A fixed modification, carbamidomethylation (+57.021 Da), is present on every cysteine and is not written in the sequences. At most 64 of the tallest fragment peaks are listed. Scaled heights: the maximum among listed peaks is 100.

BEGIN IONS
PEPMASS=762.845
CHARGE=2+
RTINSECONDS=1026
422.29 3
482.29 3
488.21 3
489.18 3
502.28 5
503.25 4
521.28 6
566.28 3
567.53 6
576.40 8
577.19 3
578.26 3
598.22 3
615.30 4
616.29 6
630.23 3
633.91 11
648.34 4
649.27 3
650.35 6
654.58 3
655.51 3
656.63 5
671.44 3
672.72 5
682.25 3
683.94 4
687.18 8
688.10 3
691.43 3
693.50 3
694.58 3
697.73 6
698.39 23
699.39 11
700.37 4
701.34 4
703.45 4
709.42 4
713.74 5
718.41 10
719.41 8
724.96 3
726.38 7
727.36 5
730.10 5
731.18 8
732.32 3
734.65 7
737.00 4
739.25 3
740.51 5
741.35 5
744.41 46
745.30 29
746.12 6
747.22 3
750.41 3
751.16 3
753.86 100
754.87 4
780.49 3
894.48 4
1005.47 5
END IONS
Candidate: EEDEQNSGDVFKK (confident)
Chemical formula: C63H97N17O27
Explained intensity: 32%
Bonds covered: 6 of 12
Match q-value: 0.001
Fragment assignments:
422.29,y3
521.28,y4
633.91,y11++
698.39,y12++
753.86,parent-H2O++
780.49,y7
894.48,y8

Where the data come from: Conditions of this sample: run type: standard; material: synthetic tryptic peptide pool. MS2 spectra: CID, acquired on Orbitrap Fusion ETD. Expect fragment mass errors of up to 0.5 m/z. Source: synthetic peptides.